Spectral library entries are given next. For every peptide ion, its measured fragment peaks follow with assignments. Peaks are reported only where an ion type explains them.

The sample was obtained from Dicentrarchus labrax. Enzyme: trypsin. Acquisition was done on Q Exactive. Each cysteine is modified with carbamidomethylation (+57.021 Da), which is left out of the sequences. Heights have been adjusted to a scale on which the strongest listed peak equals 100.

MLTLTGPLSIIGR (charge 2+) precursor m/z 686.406
pico 104.053 intens. 24 [imm M]
pico 143.118 intens. 16 [internal IG-CO]
pico 171.113 intens. 20 [internal IG]
pico 175.119 intens. 23 [y_1]
pico 187.144 intens. 30 [internal LT-CO]
pico 201.123 intens. 21 [internal LS]
pico 215.139 intens. 35 [internal LT]
pico 217.137 intens. 60 [a_2]
pico 245.132 intens. 42 [b_2]
pico 328.168 intens. 48 [b_3-H2O]
pico 346.179 intens. 22 [b_3]
pico 755.474 intens. 50 [y_7]
pico 812.497 intens. 100 [y_8]
pico 913.543 intens. 96 [y_9]
pico 1026.624 intens. 18 [y_10]
pico 1127.672 intens. 24 [y_11]
pico 1128.677 intens. 25 [y_11 M+1]
Match probability: 99%

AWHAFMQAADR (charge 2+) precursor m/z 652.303
pico 101.071 intens. 7 [imm Q]
pico 110.072 intens. 100 [imm H]
pico 120.081 intens. 9 [imm F]
pico 175.119 intens. 42 [y_1]
pico 181.109 intens. 14 [internal HA-CO]
pico 209.103 intens. 28 [internal HA]
pico 258.123 intens. 8 [b_2]
pico 361.182 intens. 9 [y_3]
pico 395.182 intens. 40 [b_3]
pico 466.220 intens. 8 [b_4]
pico 523.745 intens. 26 [y_9++]
pico 560.283 intens. 6 [y_5]
pico 691.317 intens. 22 [y_6]
pico 838.388 intens. 62 [y_7]
pico 909.424 intens. 63 [y_8]
pico 1046.481 intens. 8 [y_9]
Match probability: 99%

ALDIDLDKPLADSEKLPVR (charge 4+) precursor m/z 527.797
pico 157.134 intens. 84 [a_2]
pico 175.119 intens. 17 [y_1]
pico 185.128 intens. 34 [b_2]
pico 186.124 intens. 56 [y_3++]
pico 201.123 intens. 100 [internal LD-CO]
pico 229.118 intens. 36 [internal LD]
pico 244.129 intens. 12 [internal DK]
pico 300.155 intens. 10 [b_3]
pico 344.145 intens. 24 [internal DID]
pico 371.240 intens. 38 [y_3]
pico 484.324 intens. 24 [y_4]
pico 612.417 intens. 15 [y_5]
pico 612.851 intens. 28 [y_11++]
pico 828.495 intens. 14 [y_7]
pico 848.466 intens. 10 [y_15++]
pico 943.518 intens. 11 [y_8]
pico 1014.554 intens. 18 [y_9]
pico 1224.692 intens. 43 [y_11]
Match probability: 99%

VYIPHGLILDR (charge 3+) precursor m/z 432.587
pico 110.072 intens. 37 [imm H]
pico 136.076 intens. 100 [imm Y]
pico 175.119 intens. 35 [y_1]
pico 195.088 intens. 8 [internal HG]
pico 207.124 intens. 11 [internal PH-CO]
pico 235.119 intens. 44 [internal PH]
pico 235.144 intens. 45 [a_2]
pico 249.160 intens. 29 [internal YI-CO]
pico 263.139 intens. 12 [b_2]
pico 277.155 intens. 3 [internal YI]
pico 292.140 intens. 4 [internal PHG]
pico 308.172 intens. 4 [internal HGL]
pico 403.229 intens. 10 [y_3]
pico 405.224 intens. 5 [internal IPHG]
pico 412.243 intens. 66 [y_7++]
pico 451.764 intens. 21 [y_8-H2O++]
pico 460.769 intens. 31 [y_8++]
pico 516.314 intens. 14 [y_4]
pico 518.310 intens. 4 [internal PHGLI]
pico 629.398 intens. 15 [y_5]
pico 686.419 intens. 95 [y_6]
pico 823.477 intens. 20 [y_7]
pico 920.530 intens. 34 [y_8]
Match probability: 99%